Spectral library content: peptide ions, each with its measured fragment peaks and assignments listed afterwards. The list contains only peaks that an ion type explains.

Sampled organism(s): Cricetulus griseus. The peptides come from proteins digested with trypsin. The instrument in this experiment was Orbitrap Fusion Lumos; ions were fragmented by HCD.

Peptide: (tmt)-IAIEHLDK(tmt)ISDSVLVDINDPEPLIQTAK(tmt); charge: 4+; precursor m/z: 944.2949
183.149 = 46% <internal PL-CO> | 199.108 = 12% <internal PE-CO> | 201.123 = 10% <internal IS> | 211.144 = 55% <internal PL> | 227.103 = 31% <internal PE>
230.170 = 62% <whole tag> | 315.260 = 12% <a1> | 324.156 = 14% <internal PEP> | 324.229 = 14% <internal PLI> | 343.255 = 20% <b1>
376.276 = 55% <y1> | 397.242 = 14% <b5²⁺> | 414.292 = 26% <b2> | 437.240 = 9% <internal PEPL> | 447.313 = 59% <y2>
452.287 = 8% <internal PLIQ> | 460.287 = 8% <b8³⁺> | 500.325 = 18% <y7²⁺> | 527.376 = 21% <b3> | 548.361 = 84% <y3>
565.335 = 14% <b11³⁺> | 565.669 = 20% <b11³⁺ iso1> | 594.346 = 27% <b12³⁺> | 627.368 = 15% <b13³⁺> | 656.418 = 40% <b4>
658.409 = 19% <y4-H2O> | 659.394 = 25% <y4-NH3> | 665.063 = 13% <b14³⁺> | 676.420 = 100% <y4> | 689.927 = 17% <b8²⁺>
736.428 = 12% <b16³⁺> | 736.763 = 22% <b16³⁺ iso1> | 746.469 = 17% <b9²⁺> | 789.504 = 51% <y5> | 793.477 = 17% <b5>
847.498 = 58% <b11²⁺> | 882.010 = 17% <b12-H2O²⁺> | 882.511 = 22% <b12-H2O²⁺ iso1> | 891.015 = 32% <b12²⁺> | 891.516 = 40% <b12²⁺ iso1>
902.588 = 12% <y6> | 906.562 = 9% <b6> | 931.544 = 18% <b13-H2O²⁺> | 940.549 = 36% <b13²⁺> | 941.050 = 48% <b13²⁺ iso1>
997.091 = 42% <b14²⁺> | 997.592 = 60% <b14²⁺ iso1> | 999.641 = 61% <y7> | 1021.588 = 26% <b7> | 1046.626 = 15% <b15²⁺>
1047.127 = 25% <b15²⁺ iso1> | 1104.138 = 50% <b16²⁺> | 1104.640 = 81% <b16²⁺ iso1> | 1225.735 = 22% <y9> | 1275.216 = 9% <b19²⁺>
1275.716 = 22% <b19²⁺ iso1>
P(correct): 99%

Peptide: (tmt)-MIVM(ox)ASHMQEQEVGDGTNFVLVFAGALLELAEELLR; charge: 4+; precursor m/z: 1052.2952
120.081 = 56% <immonium F> | 175.119 = 40% <y1> | 185.165 = 11% <internal IV-CO> | 213.159 = 11% <internal IV> | 247.144 = 12% <internal FV>
288.203 = 13% <y2> | 401.287 = 17% <y3> | 443.213 = 12% <internal ELAE> | 508.268 = 14% <b7²⁺> | 530.330 = 23% <y4>
573.363 = 11% <b3> | 659.372 = 19% <y5> | 702.338 = 32% <b10²⁺> | 730.407 = 26% <y6> | 766.367 = 33% <b11²⁺>
830.890 = 100% <b12²⁺> | 843.494 = 32% <y7> | 871.914 = 10% <b13-NH3²⁺> | 878.467 = 10% <b6> | 880.424 = 79% <b13²⁺>
954.527 = 13% <y8-H2O> | 966.447 = 24% <b15²⁺> | 966.949 = 32% <b15²⁺ iso1> | 972.534 = 45% <y8> | 1015.523 = 12% <b7>
1036.476 = 17% <b17-H2O²⁺> | 1036.981 = 26% <b17-H2O²⁺ iso1> | 1045.483 = 10% <b17²⁺> | 1085.620 = 41% <y9> | 1093.495 = 13% <b18-H2O²⁺>
1093.994 = 19% <b18-NH3²⁺> | 1102.505 = 25% <b18²⁺> | 1103.006 = 38% <b18²⁺ iso1> | 1146.565 = 10% <b8> | 1198.704 = 35% <y10>
1269.742 = 14% <y11> | 1326.764 = 84% <y12> | 1397.800 = 40% <y13> | 1544.874 = 32% <y14>
P(correct): 95%

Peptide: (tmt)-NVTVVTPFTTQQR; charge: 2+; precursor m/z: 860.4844
158.092 = 6% <y1-NH3> | 175.119 = 29% <y1> | 217.134 = 9% <internal PF-CO> | 230.170 = 73% <whole tag> | 245.129 = 9% <internal PF>
286.151 = 11% <y2-NH3> | 303.178 = 7% <y2> | 316.219 = 24% <a1> | 328.166 = 10% <internal TPF-H2O> | 344.214 = 100% <b1>
346.177 = 11% <internal TPF> | 414.210 = 7% <y3-NH3> | 415.287 = 42% <a2> | 431.236 = 6% <y3> | 443.282 = 49% <b2>
447.224 = 6% <internal TPFT> | 516.336 = 6% <a3> | 526.320 = 13% <b3-H2O> | 532.285 = 7% <y4> | 544.330 = 71% <b3>
575.283 = 6% <internal PFTTQ> | 615.404 = 17% <a4> | 625.388 = 19% <b4-H2O> | 633.332 = 8% <y5> | 643.398 = 62% <b4>
703.342 = 6% <internal PFTTQQ> | 742.467 = 54% <b5> | 825.504 = 13% <b6-H2O> | 843.514 = 49% <b6> | 851.971 = 9% <precursor-NH3²⁺>
877.453 = 49% <y7> | 978.501 = 28% <y8> | 1077.569 = 43% <y9> | 1176.637 = 28% <y10> | 1277.686 = 54% <y11>
1376.753 = 25% <y12>
P(correct): 99%

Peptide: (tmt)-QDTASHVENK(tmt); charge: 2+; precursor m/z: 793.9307
225.098 = 4% <internal SH> | 230.170 = 100% <whole tag> | 237.135 = 4% <internal HV> | 330.234 = 16% <a1> | 358.229 = 18% <b1>
376.277 = 18% <y1> | 473.256 = 64% <b2> | 473.292 = 4% <y2-NH3> | 490.319 = 35% <y2> | 546.310 = 11% <a3>
574.304 = 28% <b3> | 601.350 = 4% <y3-H2O> | 617.346 = 11% <a4> | 619.362 = 47% <y3> | 627.331 = 4% <b4-H2O>
645.341 = 27% <b4> | 704.377 = 8% <a5> | 714.363 = 15% <b5-H2O> | 718.430 = 38% <y4> | 732.373 = 38% <b5>
784.924 = 7% <precursor-H2O²⁺> | 785.416 = 9% <precursor-NH3²⁺> | 841.436 = 25% <a6> | 851.421 = 15% <b6-H2O> | 855.489 = 25% <y5>
869.432 = 53% <b6> | 924.510 = 3% <y6-H2O> | 940.506 = 7% <a7> | 942.522 = 21% <y6> | 968.501 = 27% <b7>
1013.559 = 11% <y7> | 1097.544 = 20% <b8> | 1114.605 = 18% <y8> | 1211.591 = 13% <b9> | 1229.623 = 22% <y9>
P(correct): 99%

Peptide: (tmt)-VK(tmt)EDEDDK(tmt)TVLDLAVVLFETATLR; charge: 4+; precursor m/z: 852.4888
120.081 = 5% <immonium F> | 175.119 = 9% <y1> | 185.165 = 3% <internal VL-CO> | 213.160 = 3% <internal VL> | 230.170 = 12% <whole tag>
288.204 = 3% <y2> | 389.252 = 3% <y3> | 460.288 = 5% <y4> | 465.787 = 14% <b4²⁺> | 561.336 = 18% <y5>
583.328 = 5% <b9³⁺> | 587.822 = 8% <b6²⁺> | 616.351 = 10% <b10³⁺> | 645.335 = 9% <b7²⁺> | 654.045 = 11% <b11³⁺>
672.368 = 3% <y6-H2O> | 690.378 = 20% <y6> | 692.388 = 100% <b12³⁺> | 730.082 = 34% <b13³⁺> | 753.761 = 39% <b14³⁺>
786.784 = 11% <b15³⁺> | 837.447 = 47% <y7> | 874.485 = 4% <b9²⁺> | 924.019 = 3% <b10²⁺> | 930.568 = 4% <b4>
950.531 = 35% <y8> | 980.566 = 6% <b11²⁺> | 1038.078 = 45% <b12²⁺> | 1049.599 = 32% <y9> | 1094.620 = 16% <b13²⁺>
1130.140 = 32% <b14²⁺> | 1148.668 = 12% <y10> | 1174.636 = 4% <b6> | 1179.673 = 10% <b15²⁺> | 1219.706 = 9% <y11>
1289.662 = 6% <b7> | 1332.786 = 7% <y12> | 1447.818 = 5% <y13>
P(correct): 99%